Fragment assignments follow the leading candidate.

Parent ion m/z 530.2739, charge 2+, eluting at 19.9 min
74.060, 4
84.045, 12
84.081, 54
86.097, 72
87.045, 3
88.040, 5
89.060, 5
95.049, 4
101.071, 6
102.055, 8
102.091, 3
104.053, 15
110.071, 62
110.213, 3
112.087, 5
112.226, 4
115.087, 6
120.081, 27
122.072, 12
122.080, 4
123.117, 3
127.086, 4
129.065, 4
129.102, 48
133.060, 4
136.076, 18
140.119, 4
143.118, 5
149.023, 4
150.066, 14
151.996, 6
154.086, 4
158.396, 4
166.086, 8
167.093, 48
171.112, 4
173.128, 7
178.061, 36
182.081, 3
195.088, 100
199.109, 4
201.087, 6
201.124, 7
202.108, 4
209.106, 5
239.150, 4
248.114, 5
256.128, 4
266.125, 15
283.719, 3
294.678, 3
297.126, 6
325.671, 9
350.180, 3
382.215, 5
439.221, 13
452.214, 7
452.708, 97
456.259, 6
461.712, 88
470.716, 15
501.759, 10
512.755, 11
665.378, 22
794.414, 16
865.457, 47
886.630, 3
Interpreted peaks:
  84.05 imm. E-H2O
  86.10 imm. L/I
  102.06 imm. E
  104.05 imm. M
  110.07 imm. H
  112.09 imm. R-NH3
  120.08 imm. F
  166.09 y1+
  167.09 a2+
  195.09 b2+
  201.09 AE internal
  248.11 b3-H2O+
  266.13 b3+
  297.13 y2+
  325.67 b6++
  382.22 b7++
  439.22 b8-NH3++
  456.26 AEVR internal
  501.76 y8++
  665.38 y5+
  794.41 y6+
  865.46 y7+
Candidate peptides:
1. GHAEVRIMF [0.99]
Chemical formula: C47H74N14O12S | Share of listed intensity explained: 49% | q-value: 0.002 | Source protein: MMS19 nucleotide excision repair protein homolog (MMS19, Q96T76) | Organism: Homo sapiens

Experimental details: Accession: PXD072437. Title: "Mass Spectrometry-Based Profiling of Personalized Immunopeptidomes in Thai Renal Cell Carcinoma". The origin of the sample is Homo sapiens. No protease was used to prepare these peptides. Acquired on Q Exactive HF.